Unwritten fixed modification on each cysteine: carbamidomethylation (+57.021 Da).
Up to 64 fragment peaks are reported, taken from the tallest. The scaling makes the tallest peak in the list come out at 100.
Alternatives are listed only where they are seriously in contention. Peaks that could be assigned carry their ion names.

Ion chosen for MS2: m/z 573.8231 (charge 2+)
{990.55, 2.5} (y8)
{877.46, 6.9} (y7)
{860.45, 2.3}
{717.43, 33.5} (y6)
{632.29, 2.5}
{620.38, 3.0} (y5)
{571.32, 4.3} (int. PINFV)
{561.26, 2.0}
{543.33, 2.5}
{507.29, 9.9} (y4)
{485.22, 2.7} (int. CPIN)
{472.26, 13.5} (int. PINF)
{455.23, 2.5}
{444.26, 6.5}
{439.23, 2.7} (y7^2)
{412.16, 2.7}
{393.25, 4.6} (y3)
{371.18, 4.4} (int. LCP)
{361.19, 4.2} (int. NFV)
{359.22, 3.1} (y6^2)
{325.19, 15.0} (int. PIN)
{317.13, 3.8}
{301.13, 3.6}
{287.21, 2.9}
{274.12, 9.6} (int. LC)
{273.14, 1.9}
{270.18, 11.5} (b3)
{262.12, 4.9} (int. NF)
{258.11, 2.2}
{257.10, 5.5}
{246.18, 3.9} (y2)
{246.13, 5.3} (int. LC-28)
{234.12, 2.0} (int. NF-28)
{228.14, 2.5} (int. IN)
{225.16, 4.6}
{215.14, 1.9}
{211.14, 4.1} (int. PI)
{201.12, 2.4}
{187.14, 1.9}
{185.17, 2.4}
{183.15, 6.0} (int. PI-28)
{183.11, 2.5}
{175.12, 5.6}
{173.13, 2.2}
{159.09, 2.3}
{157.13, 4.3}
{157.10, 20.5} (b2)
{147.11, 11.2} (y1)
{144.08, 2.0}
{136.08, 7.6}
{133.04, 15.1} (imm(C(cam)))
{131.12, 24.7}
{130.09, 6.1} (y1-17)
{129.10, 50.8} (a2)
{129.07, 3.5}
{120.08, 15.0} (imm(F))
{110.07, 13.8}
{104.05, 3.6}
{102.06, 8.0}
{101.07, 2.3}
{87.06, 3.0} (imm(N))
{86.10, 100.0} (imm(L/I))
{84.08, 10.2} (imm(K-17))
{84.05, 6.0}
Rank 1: GVLCPINFVK [very high]
Intensity explained: 73%
Bonds covered: 8 of 9

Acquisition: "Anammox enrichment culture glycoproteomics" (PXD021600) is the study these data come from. Species in the dataset: Candidatus Kuenenia stuttgartensis and Candidatus Brocadia sapporoensis. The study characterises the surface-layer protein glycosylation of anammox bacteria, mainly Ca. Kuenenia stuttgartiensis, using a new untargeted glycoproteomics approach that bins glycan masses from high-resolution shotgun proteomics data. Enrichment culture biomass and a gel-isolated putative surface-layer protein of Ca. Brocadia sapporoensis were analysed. Sample conditions: material: enrichment culture biomass. Cleaved with trypsin. Peptides were fragmented with HCD and the spectra were recorded on Q Exactive.